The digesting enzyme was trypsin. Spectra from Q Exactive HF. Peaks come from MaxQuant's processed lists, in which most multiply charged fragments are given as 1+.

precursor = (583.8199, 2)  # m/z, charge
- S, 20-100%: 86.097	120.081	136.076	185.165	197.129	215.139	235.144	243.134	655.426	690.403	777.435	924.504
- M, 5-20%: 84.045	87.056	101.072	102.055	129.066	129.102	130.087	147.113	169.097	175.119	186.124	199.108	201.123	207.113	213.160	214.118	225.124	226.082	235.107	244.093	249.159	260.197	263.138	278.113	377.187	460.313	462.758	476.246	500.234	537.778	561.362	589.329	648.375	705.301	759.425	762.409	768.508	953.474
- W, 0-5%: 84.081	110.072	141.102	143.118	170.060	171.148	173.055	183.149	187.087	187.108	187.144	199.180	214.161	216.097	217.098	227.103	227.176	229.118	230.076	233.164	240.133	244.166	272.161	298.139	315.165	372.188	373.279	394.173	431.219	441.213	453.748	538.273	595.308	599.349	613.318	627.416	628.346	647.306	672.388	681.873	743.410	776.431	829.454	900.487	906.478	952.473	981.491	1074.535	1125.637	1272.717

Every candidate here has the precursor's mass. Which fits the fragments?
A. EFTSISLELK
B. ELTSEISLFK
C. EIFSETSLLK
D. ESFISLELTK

EIFSETSLLK, candidate C. How many b and y ions match? 2 for A, 5 for B, 10 for C and 2 for D.

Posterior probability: 0.99
Assigned peaks: 120.081 [F immonium] | 215.139 [a2] | 86.097 [L/I immonium] | 924.504 [y8] | 777.435 [y7] | 690.403 [y6] | 243.134 [b2] | 147.113 [y1] | 561.362 [y5] | 129.102 [y1-H2O] | 260.197 [y2] | 207.113 [int. FS-CO] | 235.107 [int. FS] | 225.124 [b2-H2O] | 102.055 [a1] | 130.087 [y1-NH3] | 201.123 [int. SL] | 462.758 [y8++] | 460.313 [y4] | 759.425 [y7-H2O] | 84.045 [E-H2O immonium] | 84.081 [K-NH3 immonium] | 372.188 [b3-H2O] | 453.748 [y8-H2O++] | 199.180 [int. LL-CO] | 217.098 [int. FS-H2O] | 672.388 [y6-H2O] | 373.279 [y3] | 227.176 [int. LL]